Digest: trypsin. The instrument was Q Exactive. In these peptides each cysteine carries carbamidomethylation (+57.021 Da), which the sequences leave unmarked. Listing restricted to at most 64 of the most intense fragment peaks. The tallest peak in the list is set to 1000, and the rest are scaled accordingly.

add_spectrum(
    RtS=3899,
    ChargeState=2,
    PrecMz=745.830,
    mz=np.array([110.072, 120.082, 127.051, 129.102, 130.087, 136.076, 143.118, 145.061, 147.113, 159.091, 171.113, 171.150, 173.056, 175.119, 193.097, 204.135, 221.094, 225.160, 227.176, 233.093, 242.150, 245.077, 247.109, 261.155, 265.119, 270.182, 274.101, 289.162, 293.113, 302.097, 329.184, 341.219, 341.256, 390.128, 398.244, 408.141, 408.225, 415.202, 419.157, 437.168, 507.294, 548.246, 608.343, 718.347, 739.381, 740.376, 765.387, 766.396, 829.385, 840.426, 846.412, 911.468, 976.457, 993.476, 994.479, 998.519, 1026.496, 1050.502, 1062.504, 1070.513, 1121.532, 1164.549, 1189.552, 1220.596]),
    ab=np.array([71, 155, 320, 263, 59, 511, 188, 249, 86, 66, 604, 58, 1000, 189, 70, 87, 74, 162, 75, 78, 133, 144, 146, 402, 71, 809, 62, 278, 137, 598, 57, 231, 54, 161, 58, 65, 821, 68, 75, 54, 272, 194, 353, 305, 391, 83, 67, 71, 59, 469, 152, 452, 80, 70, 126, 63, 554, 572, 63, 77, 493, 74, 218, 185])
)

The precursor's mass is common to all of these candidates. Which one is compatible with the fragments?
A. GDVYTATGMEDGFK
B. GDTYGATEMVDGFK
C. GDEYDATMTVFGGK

Candidate C. Series b and y, matched ions: 2 for A, 4 for B and 13 for C.

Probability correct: 99%
Peak annotations: 120.08: Imm-F, 129.10: y1-H2O+, 130.09: y1-NH3+, 136.08: Imm-Y, 145.06: a2+, 147.11: y1+, 173.06: b2+, 204.14: y2+, 245.08: int DE, 261.16: y3+, 265.12: int EY-CO, 274.10: a3+, 293.11: int EY, 302.10: b3+, 390.13: int DEY-H2O, 408.14: int DEY, 408.23: y4+, 419.16: int DATM, 507.29: y5+, 608.34: y6+, 739.38: y7+, 840.43: y8+, 911.47: y9+, 1026.50: y10+, 1189.55: y11+
Probable co-eluting peptide: VAVVAGFQGLGSDNR, charge 2, m/z 745.39; its peaks: 171.11: b2+, 175.12: y1+, 270.18: b3+, 289.16: y2+, 548.25: y5+, 718.35: y7+, 846.41: y8+, 993.48: y9+, 1050.50: y10+, 1121.53: y11+, 1220.60: y12+